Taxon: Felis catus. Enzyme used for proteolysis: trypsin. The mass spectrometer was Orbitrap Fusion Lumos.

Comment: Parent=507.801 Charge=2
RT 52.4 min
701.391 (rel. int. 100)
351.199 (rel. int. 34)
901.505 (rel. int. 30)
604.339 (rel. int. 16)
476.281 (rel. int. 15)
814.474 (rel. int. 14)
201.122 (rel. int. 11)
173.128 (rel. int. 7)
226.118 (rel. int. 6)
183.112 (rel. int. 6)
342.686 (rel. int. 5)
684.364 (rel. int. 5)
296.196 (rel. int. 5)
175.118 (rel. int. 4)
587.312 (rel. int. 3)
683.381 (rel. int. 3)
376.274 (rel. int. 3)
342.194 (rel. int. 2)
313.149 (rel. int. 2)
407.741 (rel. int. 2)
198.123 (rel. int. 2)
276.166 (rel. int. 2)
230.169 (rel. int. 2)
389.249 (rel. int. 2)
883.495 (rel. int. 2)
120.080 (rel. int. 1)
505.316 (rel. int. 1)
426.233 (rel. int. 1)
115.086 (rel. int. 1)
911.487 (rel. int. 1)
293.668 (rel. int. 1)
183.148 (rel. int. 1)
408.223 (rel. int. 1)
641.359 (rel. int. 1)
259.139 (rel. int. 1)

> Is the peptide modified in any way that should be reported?
No, none.

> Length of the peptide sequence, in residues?
Peptide length = 9 residues.

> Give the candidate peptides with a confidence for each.
ISLPQSLTR
Est. probability: 0.99

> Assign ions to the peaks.
173.128 a2
175.118 y1
183.112 b2-H2O
198.123 internal-PQ-CO
201.122 b2
226.118 internal-PQ
259.139 y2-NH3
276.166 y2
293.668 y5-H2O++
296.196 b3-H2O
313.149 internal-PQS
342.194 y6-H2O++
342.686 y6-NH3++
351.199 y6++
389.249 y3
407.741 y7++
426.233 internal-SLPQ
476.281 y4
587.312 y5-NH3
604.339 y5
683.381 y6-H2O
684.364 y6-NH3
701.391 y6
814.474 y7
883.495 y8-H2O
901.505 y8

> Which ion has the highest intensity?
It is y6 at m/z 701.391: the last 6 residues (PQSLTR), charge 1+.

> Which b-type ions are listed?
b2.